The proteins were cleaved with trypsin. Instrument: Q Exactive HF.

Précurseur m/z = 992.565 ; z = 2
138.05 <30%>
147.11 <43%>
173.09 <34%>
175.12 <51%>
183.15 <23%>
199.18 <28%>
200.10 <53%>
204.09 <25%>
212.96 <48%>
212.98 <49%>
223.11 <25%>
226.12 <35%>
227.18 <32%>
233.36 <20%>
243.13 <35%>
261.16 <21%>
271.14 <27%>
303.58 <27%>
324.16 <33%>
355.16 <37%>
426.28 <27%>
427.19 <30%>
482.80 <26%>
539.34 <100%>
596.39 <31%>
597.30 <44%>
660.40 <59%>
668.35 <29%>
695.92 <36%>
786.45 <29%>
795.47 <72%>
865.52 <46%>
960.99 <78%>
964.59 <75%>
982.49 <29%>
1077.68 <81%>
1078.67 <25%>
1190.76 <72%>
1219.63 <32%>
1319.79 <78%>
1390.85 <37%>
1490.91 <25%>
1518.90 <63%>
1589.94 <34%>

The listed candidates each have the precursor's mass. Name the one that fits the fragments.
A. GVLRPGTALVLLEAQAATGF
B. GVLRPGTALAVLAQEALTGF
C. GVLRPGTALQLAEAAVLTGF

A.

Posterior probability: 99%
Ion assignments: b(11)++ = 539.34 | b(11)+ = 1077.68 | b(13)+ = 1319.79 | b(10)+ = 964.59 | b(12)+ = 1190.76 | b(16)++ = 795.47 | b(15)+ = 1518.90 | b(13)++ = 660.40 | internal AQ = 200.10 | b(9)+ = 865.52 | b(14)+ = 1390.85 | b(14)++ = 695.92 | internal LE = 243.13 | internal TA = 173.09 | b(16)+ = 1589.94 | y(3)+ = 324.16 | internal LL = 227.18 | internal LL-CO = 199.18 | b(4)+ = 426.28 | b(10)++ = 482.80 | y(2)+ = 223.11 | a(15)+ = 1490.91